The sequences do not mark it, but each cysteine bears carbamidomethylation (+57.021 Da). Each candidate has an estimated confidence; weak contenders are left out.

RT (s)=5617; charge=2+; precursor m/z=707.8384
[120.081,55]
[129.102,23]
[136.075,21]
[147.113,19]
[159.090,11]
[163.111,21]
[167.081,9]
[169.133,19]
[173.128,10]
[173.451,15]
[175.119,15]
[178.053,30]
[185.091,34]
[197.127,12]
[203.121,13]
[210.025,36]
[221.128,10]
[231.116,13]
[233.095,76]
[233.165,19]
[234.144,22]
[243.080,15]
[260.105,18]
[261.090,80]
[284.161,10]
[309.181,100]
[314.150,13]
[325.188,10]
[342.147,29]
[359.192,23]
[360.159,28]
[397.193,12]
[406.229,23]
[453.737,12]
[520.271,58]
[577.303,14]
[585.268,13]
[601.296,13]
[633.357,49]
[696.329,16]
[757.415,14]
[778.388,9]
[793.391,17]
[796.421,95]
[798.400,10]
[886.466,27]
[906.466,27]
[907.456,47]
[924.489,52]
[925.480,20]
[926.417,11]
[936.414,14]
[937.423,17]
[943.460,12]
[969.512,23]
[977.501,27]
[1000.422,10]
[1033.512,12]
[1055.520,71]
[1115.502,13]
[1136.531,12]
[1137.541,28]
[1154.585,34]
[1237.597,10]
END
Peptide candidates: {"EMVMQYINTASK": "99%"}
Mods: none; Elemental formula: C60H99N15O20S2; Monoisotopic mass: 1413.6632 Da; Error: -0.7 ppm; Explained intensity: 51%; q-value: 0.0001; Taxon: Homo sapiens; Stretches of unproven order: E1-M2, T9-A10
Peak identities: 129.10 y1-H2O, 136.08 Imm-Y, 147.11 y1, 203.12 int. MV-CO, 231.12 int. MV, 233.10 a2, 234.14 y2, 243.08 b2-H2O, 260.11 int. MQ, 261.09 b2, 342.15 b3-H2O, 360.16 b3, 406.23 y4, 453.74 y8-H2O++, 520.27 y5, 633.36 y6, 796.42 y7, 906.47 y8-H2O, 907.46 y8-NH3, 924.49 y8, 1055.52 y9, 1154.59 y10

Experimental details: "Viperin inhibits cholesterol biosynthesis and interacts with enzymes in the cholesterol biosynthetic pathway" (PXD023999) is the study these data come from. The sample was prepared from Homo sapiens. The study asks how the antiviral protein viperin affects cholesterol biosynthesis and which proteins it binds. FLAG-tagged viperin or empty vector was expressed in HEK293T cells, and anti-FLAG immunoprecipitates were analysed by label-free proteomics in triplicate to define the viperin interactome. Proteins were proteolysed with trypsin. Which instrument and fragmentation? Orbitrap Fusion and HCD.